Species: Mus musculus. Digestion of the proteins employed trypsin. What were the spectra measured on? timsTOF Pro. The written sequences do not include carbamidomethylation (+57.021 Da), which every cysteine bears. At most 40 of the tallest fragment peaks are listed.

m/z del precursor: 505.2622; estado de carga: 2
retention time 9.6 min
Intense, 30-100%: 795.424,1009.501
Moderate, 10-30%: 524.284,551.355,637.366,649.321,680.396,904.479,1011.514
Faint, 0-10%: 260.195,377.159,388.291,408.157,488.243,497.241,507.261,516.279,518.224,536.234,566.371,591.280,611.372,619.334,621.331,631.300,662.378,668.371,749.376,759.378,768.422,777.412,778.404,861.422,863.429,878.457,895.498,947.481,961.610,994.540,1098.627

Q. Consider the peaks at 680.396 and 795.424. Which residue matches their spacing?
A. A difference of 115.028 is observed; it matches aspartate (D), residue mass 115.027.

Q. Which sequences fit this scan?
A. DVDEYKLK, 0.99

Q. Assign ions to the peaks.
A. 795.42 (y6); 551.36 (y4); 680.40 (y5); 778.40 (y6-NH3); 388.29 (y3); 777.41 (y6-H2O); 536.23 (int DEYK); 260.20 (y2)

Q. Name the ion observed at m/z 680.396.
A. m/z 680.396 = y5; the last 5 residues (EYKLK), charge 1+.

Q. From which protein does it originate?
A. PH and SEC7 domain-containing protein 3 (Psd3, Q2PFD7), residues 952 to 959.

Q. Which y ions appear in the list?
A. y2, y3, y4, y5 and y6.

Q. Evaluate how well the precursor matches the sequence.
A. That is an error of -2.9 ppm, since the calculated m/z is 505.2637.